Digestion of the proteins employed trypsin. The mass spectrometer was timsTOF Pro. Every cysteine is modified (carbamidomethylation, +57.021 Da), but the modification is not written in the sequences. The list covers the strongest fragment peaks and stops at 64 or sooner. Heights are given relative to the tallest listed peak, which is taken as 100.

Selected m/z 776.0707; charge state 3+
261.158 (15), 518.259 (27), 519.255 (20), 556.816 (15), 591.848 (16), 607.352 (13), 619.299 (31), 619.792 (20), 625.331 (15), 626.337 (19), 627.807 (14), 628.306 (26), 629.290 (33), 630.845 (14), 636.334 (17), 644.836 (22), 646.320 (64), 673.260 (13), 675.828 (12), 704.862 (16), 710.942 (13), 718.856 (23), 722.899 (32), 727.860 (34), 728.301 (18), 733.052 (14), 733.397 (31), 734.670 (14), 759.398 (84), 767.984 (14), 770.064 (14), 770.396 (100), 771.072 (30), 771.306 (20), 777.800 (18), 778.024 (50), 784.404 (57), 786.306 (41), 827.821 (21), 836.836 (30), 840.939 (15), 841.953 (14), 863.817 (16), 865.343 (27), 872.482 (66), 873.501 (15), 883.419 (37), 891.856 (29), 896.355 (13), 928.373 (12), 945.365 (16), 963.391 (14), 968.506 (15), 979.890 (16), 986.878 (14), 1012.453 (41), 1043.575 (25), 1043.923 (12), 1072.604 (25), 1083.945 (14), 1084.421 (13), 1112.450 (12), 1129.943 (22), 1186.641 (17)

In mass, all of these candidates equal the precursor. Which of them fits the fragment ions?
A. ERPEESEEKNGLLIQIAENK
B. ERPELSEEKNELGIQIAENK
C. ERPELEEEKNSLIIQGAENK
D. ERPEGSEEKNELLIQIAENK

C (ERPELEEEKNSLIIQGAENK). Tally of matched b and y ions: 1 for A, 4 for B, 14 for C and 1 for D.

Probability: 0.99
Ions assigned: 261.158 y2, 518.259 y5, 619.299 b10-17(2+), 625.331 b5, 627.807 b10(2+), 628.306 y6-18, 629.290 y6-17, 646.320 y6, 718.856 b12-18(2+), 727.860 b12(2+), 733.052 y19(3+), 759.398 y7, 770.064 prec-18(3+), 770.396 prec-17(3+), 784.404 b13(2+), 840.939 b14(2+), 872.482 y8, 883.419 b7, 1012.453 b8, 1072.604 y10, 1186.641 y11